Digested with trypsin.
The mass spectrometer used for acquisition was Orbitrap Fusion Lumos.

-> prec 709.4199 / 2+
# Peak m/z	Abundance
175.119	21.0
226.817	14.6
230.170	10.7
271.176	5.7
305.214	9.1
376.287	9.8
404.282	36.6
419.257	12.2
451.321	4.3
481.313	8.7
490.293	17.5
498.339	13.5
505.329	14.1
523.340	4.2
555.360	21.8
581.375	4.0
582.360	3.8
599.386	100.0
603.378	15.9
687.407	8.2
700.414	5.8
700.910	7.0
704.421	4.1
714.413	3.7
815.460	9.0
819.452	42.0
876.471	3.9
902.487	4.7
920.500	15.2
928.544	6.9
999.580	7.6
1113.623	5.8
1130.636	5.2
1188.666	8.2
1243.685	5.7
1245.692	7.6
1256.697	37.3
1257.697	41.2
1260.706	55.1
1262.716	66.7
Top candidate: [TMTpro]-NAITDTPLLR [confident]
Calculated monoisotopic mass: 1416.8261 Da; Intensity explained: 48%; Observed mass: 1416.825 Da; Stretches of unproven order: P7-L8
Annotated peaks:
y1	175.119
y4	498.339
y5	599.386
y6	714.413
y7	815.460
y8	928.544
y9	999.580
b1	419.257
b2	490.293
b3	603.378
b4	704.421
b5	819.452
b6	920.500
b8	1130.636
y2-17	271.176
y4-17	481.313
y5-18	581.375
y5-17	582.360
b6-18	902.487
prec-18(2+)	700.414
prec-17(2+)	700.910
cleaved tag	305.214